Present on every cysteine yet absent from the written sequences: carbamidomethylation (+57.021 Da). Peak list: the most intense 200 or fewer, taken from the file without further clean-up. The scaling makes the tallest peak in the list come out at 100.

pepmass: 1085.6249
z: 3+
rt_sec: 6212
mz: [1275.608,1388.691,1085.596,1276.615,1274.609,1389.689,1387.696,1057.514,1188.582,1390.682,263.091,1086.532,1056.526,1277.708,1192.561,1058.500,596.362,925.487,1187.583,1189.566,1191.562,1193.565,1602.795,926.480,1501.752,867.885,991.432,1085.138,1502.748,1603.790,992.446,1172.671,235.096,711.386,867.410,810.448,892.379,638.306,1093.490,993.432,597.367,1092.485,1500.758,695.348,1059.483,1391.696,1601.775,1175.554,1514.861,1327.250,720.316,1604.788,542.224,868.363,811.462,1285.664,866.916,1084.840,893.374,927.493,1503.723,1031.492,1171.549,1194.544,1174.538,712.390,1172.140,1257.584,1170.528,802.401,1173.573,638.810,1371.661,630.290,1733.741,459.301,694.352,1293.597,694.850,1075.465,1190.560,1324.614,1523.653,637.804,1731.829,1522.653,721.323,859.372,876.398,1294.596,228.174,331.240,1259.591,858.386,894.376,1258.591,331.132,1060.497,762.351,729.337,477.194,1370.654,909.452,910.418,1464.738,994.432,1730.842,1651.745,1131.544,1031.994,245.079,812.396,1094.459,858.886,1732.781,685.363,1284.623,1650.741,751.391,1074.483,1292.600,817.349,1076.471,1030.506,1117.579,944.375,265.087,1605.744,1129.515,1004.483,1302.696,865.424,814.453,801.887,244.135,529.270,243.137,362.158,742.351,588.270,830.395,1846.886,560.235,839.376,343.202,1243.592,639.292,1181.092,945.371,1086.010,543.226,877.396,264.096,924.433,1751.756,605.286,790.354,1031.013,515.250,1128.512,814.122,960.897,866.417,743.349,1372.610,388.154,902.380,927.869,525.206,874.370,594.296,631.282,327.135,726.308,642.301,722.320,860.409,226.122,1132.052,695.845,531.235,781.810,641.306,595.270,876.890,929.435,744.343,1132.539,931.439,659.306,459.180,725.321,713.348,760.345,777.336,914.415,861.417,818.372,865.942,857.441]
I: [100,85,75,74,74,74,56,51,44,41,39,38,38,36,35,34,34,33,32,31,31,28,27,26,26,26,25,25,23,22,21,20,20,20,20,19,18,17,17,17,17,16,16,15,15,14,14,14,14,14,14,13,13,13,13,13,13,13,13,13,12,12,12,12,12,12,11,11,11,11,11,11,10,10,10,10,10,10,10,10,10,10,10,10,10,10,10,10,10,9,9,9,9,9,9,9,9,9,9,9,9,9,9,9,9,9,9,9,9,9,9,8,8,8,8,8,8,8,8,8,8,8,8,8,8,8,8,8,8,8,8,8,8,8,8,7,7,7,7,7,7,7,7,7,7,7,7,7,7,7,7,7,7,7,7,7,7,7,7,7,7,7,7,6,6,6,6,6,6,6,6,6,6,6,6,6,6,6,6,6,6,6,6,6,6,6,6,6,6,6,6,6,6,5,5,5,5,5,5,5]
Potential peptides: {"VKPTLIAVRPPVPLPAPSHPASTNEPIVLED": "about even, 60%"}
Precursor neutral mass: 3253.853 Da
Ion assignments:
228.17,b2
245.08,y2-18
263.09,y2
264.10,y2 13C
830.40,y16-17^2
1187.58,y11
1188.58,y11 13C
1284.62,y12
1605.74,y15
Looks chimeric with: MMVDKDGDVTVTNDGATILSMMDVDHQIAK (3+, m/z 1084.19): b3 362.16, y7 810.45, b9 991.43, y13 1500.76

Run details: Sample: Homo sapiens. Sample conditions: strain: HK-2; material: cells. The proteins had been digested by trypsin. MS/MS on Q Exactive, fragmentation by HCD.